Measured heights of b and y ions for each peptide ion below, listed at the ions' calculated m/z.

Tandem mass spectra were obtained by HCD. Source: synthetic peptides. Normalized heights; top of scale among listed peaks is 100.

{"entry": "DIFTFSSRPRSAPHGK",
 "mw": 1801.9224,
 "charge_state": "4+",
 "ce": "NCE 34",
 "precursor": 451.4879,
 "msms": [[525.611,100,"y(14)^3+"],[663.855,39,"y(12)^2+"],[714.379,36,"y(13)^2+"],[204.134,31,"y(2)"],[476.588,29,"y(13)^3+"],[147.113,26,"y(1)"],[229.118,23,"b(2)"],[590.321,14,"y(11)^2+"],[442.906,10,"y(12)^3+"],[438.246,5,"y(4)"],[596.315,4,"y(6)"],[849.469,3,"y(8)"],[546.805,3,"y(10)^2+"],[432.223,2,"b(11)^3+"],[624.303,2,"b(5)"],[425.238,2,"y(8)^2+"]]}

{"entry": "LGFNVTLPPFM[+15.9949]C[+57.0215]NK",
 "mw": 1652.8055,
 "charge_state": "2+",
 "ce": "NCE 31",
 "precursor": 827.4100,
 "msms": [[909.396,100,"y(7)"],[1123.527,12,"y(9)"],[1022.480,8,"y(8)"],[432.224,8,"b(4)"],[531.293,7,"b(5)"],[812.343,7,"y(6)"],[632.340,4,"b(6)"],[745.424,4,"b(7)"],[568.222,3,"y(4)"],[318.181,3,"b(3)"],[421.186,2,"y(3)"],[1222.596,2,"y(10)"],[715.290,2,"y(5)"],[455.202,2,"y(7)^2+"],[171.113,1,"b(2)"],[1336.639,1,"y(11)"],[261.156,1,"y(2)"],[147.113,1,"y(1)"]]}

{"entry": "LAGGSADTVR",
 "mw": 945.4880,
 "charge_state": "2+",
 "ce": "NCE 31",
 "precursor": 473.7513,
 "msms": [[762.374,100,"y(8)"],[833.411,38,"y(9)"],[185.128,28,"b(2)"],[705.353,12,"y(7)"],[561.299,9,"y(5)"],[375.235,8,"y(3)"],[648.331,7,"y(6)"],[490.262,6,"y(4)"],[242.150,4,"b(3)"],[175.119,4,"y(1)"],[324.669,1,"y(6)^2+"],[417.209,1,"y(9)^2+"],[274.187,1,"y(2)"],[299.171,1,"b(4)"]]}

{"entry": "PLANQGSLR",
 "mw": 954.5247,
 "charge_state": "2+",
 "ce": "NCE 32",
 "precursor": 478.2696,
 "msms": [[745.395,100,"y(7)"],[858.479,37,"y(8)"],[211.144,30,"b(2)"],[674.358,28,"y(6)"],[432.257,15,"y(4)"],[560.315,11,"y(5)"],[282.181,9,"b(3)"],[175.119,7,"y(1)"],[396.224,3,"b(4)"],[375.235,2,"y(3)"],[288.203,1,"y(2)"],[524.283,1,"b(5)"],[429.743,1,"y(8)^2+"],[337.683,1,"y(6)^2+"],[373.201,1,"y(7)^2+"],[280.661,1,"y(5)^2+"],[781.420,1,"b(8)"]]}

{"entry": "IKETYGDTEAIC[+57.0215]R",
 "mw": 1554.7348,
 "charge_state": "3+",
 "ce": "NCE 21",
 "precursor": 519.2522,
 "msms": [[519.271,100,"y(4)"],[448.234,30,"y(3)"],[648.313,17,"y(5)"],[335.150,17,"y(2)"],[454.722,12,"b(8)^2+"],[375.184,10,"y(6)^2+"],[807.388,9,"b(7)"],[260.139,9,"y(4)^2+"],[554.761,7,"b(10)^2+"],[404.198,6,"b(7)^2+"],[908.436,5,"b(8)"],[224.620,4,"y(3)^2+"],[242.186,4,"b(2)"],[721.833,4,"y(12)^2+"],[1037.479,4,"b(9)"],[749.361,4,"y(6)"],[635.340,4,"b(5)"],[1108.516,3,"b(10)"],[175.119,3,"y(1)"],[324.660,3,"y(5)^2+"],[542.740,2,"y(9)^2+"],[472.277,2,"b(4)"],[692.361,2,"b(6)"],[657.785,1,"y(11)^2+"],[432.698,1,"y(7)^2+"],[371.229,1,"b(3)"],[461.208,1,"y(8)^2+"],[921.409,1,"y(8)"],[864.388,1,"y(7)"],[611.304,1,"b(11)^2+"],[593.264,1,"y(10)^2+"],[691.319,1,"b(12)^2+"],[318.174,1,"b(5)^2+"],[346.684,1,"b(6)^2+"],[168.078,1,"y(2)^2+"],[1084.473,1,"y(9)"],[1221.600,1,"b(11)"]]}

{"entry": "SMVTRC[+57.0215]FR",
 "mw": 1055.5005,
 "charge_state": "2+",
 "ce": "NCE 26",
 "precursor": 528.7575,
 "msms": [[219.080,100,"b(2)"],[175.119,76,"y(1)"],[882.396,52,"b(7)"],[482.218,31,"y(3)"],[575.297,24,"b(5)"],[318.148,21,"b(3)"],[322.187,16,"y(2)"],[735.328,10,"b(6)"],[419.721,8,"y(6)^2+"],[419.196,6,"b(4)"],[485.241,5,"y(7)^2+"]]}

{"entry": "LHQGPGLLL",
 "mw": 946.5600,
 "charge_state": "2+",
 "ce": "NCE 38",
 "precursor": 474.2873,
 "msms": [[703.389,100,"b(7)"],[590.305,93,"b(6)"],[251.150,73,"b(2)"],[132.102,70,"y(1)"],[379.209,65,"b(3)"],[245.186,45,"y(2)"],[436.230,44,"b(4)"],[816.473,8,"b(8)"],[352.198,3,"b(7)^2+"],[295.656,2,"b(6)^2+"],[533.283,2,"b(5)"]]}

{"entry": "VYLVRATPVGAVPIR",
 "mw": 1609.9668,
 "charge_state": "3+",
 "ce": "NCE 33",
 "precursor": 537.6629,
 "msms": [[674.925,100,"y(13)^2+"],[612.383,74,"y(6)"],[385.256,41,"y(3)"],[756.456,37,"y(14)^2+"],[263.139,21,"b(2)"],[618.383,21,"y(12)^2+"],[803.477,20,"b(7)"],[808.504,13,"y(8)"],[175.119,12,"y(1)"],[711.451,11,"y(7)"],[484.324,9,"y(4)"],[555.361,8,"y(5)"],[404.756,6,"y(8)^2+"],[1127.657,5,"b(11)"],[193.132,5,"y(3)^2+"],[402.242,5,"b(7)^2+"],[568.849,4,"y(11)^2+"],[1056.620,4,"b(10)"],[376.223,3,"b(3)"],[450.769,3,"b(8)^2+"],[702.430,3,"b(6)"],[999.599,2,"b(9)"],[631.393,2,"b(5)"],[528.814,2,"b(10)^2+"],[980.589,2,"y(10)"],[288.203,2,"y(2)"],[242.666,1,"y(4)^2+"],[900.530,1,"b(8)"],[909.552,1,"y(9)"],[351.719,1,"b(6)^2+"],[316.200,1,"b(5)^2+"],[564.332,1,"b(11)^2+"],[1226.726,1,"b(12)"],[475.292,1,"b(4)"],[500.303,1,"b(9)^2+"],[1136.690,1,"y(11)"]]}

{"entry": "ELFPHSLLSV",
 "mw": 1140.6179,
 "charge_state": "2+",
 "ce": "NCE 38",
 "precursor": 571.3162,
 "msms": [[205.118,100,"y(2)"],[118.086,64,"y(1)"],[243.134,28,"b(2)"],[711.346,18,"b(6)"],[824.430,11,"b(7)"],[624.314,9,"b(5)"],[655.377,8,"y(6)"],[752.430,6,"y(7)"],[899.499,5,"y(8)"],[937.514,4,"b(8)"],[390.202,3,"b(3)"]]}

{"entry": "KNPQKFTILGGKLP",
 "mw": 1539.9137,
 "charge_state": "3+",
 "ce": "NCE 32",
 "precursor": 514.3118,
 "msms": [[116.071,100,"y(1)"],[243.145,21,"b(2)"],[229.155,13,"y(2)"],[656.890,12,"b(12)^2+"],[471.293,11,"y(5)"],[713.432,10,"b(13)^2+"],[535.821,8,"b(9)^2+"],[584.377,7,"y(6)"],[649.895,6,"y(12)^2+"],[468.257,5,"b(4)"],[1070.636,5,"b(9)"],[596.352,4,"b(5)"],[479.279,3,"b(8)^2+"],[372.214,3,"b(6)^2+"],[1184.679,3,"b(11)"],[422.737,3,"b(7)^2+"],[844.468,2,"b(7)"],[292.692,2,"y(6)^2+"],[601.369,2,"y(11)^2+"],[743.420,1,"b(6)"],[340.198,1,"b(3)"],[957.552,1,"b(8)"],[798.508,1,"y(8)"],[1201.730,1,"y(11)"],[473.292,1,"y(9)^2+"]]}

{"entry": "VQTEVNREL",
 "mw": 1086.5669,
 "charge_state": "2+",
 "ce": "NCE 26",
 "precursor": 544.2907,
 "msms": [[860.447,100,"y(7)"],[228.134,38,"b(2)"],[759.400,14,"y(6)"],[630.357,13,"y(5)"],[531.289,11,"y(4)"],[494.757,5,"y(8)^2+"],[329.182,5,"b(3)"],[988.506,3,"y(8)"],[478.743,3,"b(8)^2+"],[417.246,2,"y(3)"],[458.225,2,"b(4)"],[430.727,1,"y(7)^2+"],[132.102,1,"y(1)"],[827.437,1,"b(7)"],[956.480,1,"b(8)"],[557.293,1,"b(5)"],[414.222,1,"b(7)^2+"]]}